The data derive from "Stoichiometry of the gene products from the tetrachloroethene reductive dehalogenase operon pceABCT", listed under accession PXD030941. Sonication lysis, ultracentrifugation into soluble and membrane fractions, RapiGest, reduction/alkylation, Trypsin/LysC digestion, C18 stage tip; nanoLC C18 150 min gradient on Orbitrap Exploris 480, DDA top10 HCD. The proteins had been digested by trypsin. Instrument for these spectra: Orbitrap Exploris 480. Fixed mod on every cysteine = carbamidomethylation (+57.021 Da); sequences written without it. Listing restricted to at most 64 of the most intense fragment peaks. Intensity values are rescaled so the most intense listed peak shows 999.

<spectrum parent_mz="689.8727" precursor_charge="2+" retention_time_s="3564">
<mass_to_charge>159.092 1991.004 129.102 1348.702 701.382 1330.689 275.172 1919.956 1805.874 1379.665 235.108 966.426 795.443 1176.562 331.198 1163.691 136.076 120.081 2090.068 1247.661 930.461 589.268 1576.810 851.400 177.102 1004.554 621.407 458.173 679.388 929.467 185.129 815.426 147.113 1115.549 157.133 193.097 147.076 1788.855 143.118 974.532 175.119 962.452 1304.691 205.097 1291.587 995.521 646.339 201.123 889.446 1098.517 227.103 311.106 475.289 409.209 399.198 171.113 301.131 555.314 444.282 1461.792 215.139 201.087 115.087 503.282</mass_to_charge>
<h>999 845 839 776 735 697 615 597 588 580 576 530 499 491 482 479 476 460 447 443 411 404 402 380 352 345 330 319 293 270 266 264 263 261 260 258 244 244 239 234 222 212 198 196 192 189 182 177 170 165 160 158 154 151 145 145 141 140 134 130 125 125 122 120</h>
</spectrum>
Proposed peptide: ALAQAEPYIQFK
Certainty: 90%
Mods: none
Chemical formula: C65H99N15O18
Bond coverage: 4 of 11
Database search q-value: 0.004
Precursor neutral mass: 1377.731 Da
Residues the ladder does not order: A1-L2, A3-Q4, A5-E6, P7-F11
Explained peaks:
120.08: immonium F
129.10: y1-H2O
136.08: immonium Y
147.11: y1
157.13: a2
185.13: b2
795.44: y6
995.52: y8
Probably mixed in: DFWNNPESIKQ [z=2] - y1 147.08, y2 275.17, y4 475.29, y6 701.38, y7 815.43, y8 929.47, y9 1115.55